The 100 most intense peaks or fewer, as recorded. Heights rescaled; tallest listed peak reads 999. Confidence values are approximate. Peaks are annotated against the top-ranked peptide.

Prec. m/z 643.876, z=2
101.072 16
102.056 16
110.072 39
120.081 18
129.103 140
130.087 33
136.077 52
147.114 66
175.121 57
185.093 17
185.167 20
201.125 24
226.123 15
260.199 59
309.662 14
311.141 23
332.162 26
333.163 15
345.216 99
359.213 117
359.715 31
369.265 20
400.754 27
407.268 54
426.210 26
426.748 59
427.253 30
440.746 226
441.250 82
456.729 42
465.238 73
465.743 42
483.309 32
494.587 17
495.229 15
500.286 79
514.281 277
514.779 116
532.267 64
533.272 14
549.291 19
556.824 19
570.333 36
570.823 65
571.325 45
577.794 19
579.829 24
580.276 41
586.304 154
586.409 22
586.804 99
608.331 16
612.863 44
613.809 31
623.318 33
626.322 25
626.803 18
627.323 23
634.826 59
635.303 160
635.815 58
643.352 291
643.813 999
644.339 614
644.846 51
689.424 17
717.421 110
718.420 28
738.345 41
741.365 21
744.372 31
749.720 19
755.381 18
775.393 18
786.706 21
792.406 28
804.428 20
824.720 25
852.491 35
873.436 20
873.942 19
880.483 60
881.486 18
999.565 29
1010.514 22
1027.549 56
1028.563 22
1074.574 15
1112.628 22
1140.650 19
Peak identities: [(147.114, "y1 +K"), (260.199, "y2 +L"), (407.268, "y3 +F"), (570.333, "y4 +Y"), (369.265, "b3 +LVR"), (483.309, "b4 +N"), (717.421, "b6 +PH"), (359.213, "b6²⁺"), (880.483, "b7 +Y"), (440.746, "b7²⁺"), (1027.549, "b8 +F"), (514.281, "b8²⁺"), (1140.650, "b9 +L"), (570.823, "b9²⁺"), (129.103, "y1-H2O"), (130.087, "y1-NH3"), (1010.514, "b8-NH3"), (185.167, "a2"), (689.424, "a6"), (852.491, "a7"), (999.565, "a8"), (311.141, "int YF"), (110.072, "immonium H"), (120.081, "immonium F"), (136.077, "immonium Y"), (359.715, "b6²⁺ 13C"), (441.250, "b7²⁺ 13C"), (514.779, "b8²⁺ 13C"), (571.325, "b9²⁺ 13C"), (718.420, "b6 13C"), (881.486, "b7 13C")]
Putative peptide: LVRNPHYFLK - very strong, 99%
Modifications: none; Calculated monoisotopic mass: 1285.7295 Da; Share of listed intensity explained: 33%; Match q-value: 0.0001; Taxon: Acididesulfobacillus acetoxydans; Measured neutral mass: 1285.737 Da

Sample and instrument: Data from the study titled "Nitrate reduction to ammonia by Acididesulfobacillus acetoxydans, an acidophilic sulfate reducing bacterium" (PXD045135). The origin of the sample is Acididesulfobacillus acetoxydans. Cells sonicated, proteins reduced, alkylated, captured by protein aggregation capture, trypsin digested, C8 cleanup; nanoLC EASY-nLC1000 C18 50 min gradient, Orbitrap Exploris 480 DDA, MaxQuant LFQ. Conditions of this sample: strain: DSM 29876; material: cells; medium: anoxic basal medium with glycerol and yeast extract; time: mid-exponential phase; treatment: sulfate as electron acceptor (20 mM sulfate). Protease used: trypsin. The fragmentation method was HCD, and the measurements were made on Orbitrap Exploris 480.